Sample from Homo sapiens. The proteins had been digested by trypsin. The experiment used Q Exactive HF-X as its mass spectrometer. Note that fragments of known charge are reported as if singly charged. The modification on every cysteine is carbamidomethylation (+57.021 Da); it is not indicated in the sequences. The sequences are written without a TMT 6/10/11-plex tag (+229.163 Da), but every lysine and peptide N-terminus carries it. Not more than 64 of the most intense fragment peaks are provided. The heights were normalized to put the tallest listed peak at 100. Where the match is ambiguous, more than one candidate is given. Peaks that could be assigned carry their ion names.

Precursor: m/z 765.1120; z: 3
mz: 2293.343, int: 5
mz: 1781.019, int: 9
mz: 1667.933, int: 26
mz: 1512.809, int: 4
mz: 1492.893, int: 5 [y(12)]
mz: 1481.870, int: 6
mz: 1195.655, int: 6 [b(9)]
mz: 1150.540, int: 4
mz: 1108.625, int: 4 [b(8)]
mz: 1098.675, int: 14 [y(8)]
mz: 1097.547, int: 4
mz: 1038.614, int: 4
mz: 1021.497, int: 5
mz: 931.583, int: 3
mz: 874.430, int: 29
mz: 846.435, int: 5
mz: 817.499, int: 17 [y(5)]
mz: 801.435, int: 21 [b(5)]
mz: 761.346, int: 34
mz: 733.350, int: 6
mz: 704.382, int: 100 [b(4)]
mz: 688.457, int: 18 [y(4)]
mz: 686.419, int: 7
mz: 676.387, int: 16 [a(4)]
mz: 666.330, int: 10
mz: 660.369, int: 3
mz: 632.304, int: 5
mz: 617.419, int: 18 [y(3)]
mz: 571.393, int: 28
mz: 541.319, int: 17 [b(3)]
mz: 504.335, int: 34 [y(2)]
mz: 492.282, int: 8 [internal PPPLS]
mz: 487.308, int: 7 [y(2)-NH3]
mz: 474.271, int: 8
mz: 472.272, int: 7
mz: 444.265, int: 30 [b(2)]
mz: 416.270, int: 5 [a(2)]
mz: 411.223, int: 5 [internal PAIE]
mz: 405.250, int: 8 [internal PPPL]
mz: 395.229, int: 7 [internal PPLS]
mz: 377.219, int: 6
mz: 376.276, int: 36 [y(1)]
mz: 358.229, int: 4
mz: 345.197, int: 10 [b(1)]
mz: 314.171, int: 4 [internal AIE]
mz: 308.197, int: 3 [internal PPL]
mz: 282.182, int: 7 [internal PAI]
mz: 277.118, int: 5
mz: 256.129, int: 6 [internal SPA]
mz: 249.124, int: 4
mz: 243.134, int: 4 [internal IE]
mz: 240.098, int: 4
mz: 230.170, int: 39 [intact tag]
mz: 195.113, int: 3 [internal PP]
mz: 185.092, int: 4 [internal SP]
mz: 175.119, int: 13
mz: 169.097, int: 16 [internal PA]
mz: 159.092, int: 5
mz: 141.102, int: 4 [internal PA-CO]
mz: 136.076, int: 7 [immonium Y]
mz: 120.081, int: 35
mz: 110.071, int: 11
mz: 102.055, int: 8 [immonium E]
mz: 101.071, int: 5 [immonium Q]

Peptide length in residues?
Number of residues: 17.

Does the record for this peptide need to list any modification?
None to report.

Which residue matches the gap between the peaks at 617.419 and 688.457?
The residue mass of alanine (A) is 71.037, which matches the gap of 71.038.

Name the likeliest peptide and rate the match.
DVPYPPPLSPAIEAIQK
How sure: secure

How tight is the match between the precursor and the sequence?
Computed m/z 765.1118, giving +0.3 ppm error.